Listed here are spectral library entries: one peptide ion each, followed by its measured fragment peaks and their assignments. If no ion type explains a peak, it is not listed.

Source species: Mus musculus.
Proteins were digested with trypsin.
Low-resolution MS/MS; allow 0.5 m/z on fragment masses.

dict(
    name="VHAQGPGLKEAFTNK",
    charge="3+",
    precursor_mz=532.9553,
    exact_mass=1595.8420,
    mz_values=np.array([237.13, 581.62, 209.11, 681.11, 493.23, 362.20, 147.10, 261.17, 308.17, 709.46, 419.18, 509.26, 645.70]),
    intensity_values=np.array([1.00, 0.71, 0.58, 0.55, 0.46, 0.44, 0.41, 0.37, 0.35, 0.32, 0.31, 0.29, 0.26]),
    ann=["b2", "y11^2+", "a2", "y13^2+", "b5", "y3", "y1", "y2", "b3", "y6", "y7^2+", "y4", "y12^2+"]
)
Match confidence: near certain